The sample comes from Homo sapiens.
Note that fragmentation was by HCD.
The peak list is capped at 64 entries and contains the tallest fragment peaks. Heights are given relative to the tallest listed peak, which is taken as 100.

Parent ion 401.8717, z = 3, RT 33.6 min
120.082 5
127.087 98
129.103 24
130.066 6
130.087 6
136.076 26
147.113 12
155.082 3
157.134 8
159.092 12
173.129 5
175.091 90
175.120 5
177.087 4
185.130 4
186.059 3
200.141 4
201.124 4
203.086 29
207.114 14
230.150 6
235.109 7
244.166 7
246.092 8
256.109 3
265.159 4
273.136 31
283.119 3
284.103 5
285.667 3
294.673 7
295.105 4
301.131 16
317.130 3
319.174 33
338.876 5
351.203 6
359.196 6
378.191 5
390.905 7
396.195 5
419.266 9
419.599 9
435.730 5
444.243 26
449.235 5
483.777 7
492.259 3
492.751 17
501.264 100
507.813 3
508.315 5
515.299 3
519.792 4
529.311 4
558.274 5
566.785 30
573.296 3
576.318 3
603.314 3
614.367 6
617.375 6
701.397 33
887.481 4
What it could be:
  AMNWSVRPDK: 0.99
Chemical formula: C52H82N16O15S
Error: +5.5 ppm
Bonds covered: 8 of 9
From protein: DDB1- and CUL4-associated factor 7 (DCAF7, P61962)
Residues: 21-30
Species: Homo sapiens
Fragment annotation:
mz,ion
501.264,y8 2+
175.091,a2
701.397,y6
273.136,internal-NW-CO
566.785,y9 2+
203.086,b2
444.243,y7 2+
129.103,y1-H2O
492.751,y8-NH3 2+
301.131,internal-NW
147.113,y1
159.092,imm. W
246.092,internal-MN
359.196,y3
351.203,y6 2+
130.087,y1-NH3
614.367,y5
558.274,y9-NH3 2+
435.730,y7-NH3 2+
396.195,prec-NH3 3+
378.191,y9 3+
887.481,y7
317.130,b3
492.259,y8-H2O 2+
515.299,y4